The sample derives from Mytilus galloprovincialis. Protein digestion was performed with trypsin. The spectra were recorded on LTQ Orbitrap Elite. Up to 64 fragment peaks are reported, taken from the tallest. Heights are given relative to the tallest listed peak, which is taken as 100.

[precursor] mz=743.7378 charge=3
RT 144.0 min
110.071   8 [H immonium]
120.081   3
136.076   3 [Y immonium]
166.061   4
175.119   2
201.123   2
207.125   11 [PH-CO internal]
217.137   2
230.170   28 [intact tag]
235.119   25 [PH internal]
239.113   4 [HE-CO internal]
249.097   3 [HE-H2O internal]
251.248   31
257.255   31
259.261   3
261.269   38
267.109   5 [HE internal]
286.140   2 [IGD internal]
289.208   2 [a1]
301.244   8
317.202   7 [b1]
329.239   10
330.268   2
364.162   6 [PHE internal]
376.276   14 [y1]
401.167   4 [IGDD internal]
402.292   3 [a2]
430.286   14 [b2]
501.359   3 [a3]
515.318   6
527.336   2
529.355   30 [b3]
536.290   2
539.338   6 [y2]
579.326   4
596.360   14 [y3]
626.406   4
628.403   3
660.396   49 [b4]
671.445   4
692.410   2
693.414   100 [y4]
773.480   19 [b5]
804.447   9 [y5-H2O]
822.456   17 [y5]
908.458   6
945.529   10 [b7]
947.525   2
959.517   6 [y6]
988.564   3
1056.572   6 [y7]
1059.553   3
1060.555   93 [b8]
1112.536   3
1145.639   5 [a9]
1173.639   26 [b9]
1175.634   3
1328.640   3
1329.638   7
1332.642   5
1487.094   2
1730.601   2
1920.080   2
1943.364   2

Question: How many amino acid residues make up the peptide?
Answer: 16 residues.

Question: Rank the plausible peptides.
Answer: (+229.16)-SLVMIGDDLPHEPGYK(+229.16)
Posterior probability: 0.99
Could also be: nothing close

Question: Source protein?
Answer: VWFA domain-containing protein (MGAL_10B022924, A0A8B6HIP6), residues 292 to 307.

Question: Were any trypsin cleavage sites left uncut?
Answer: No, none.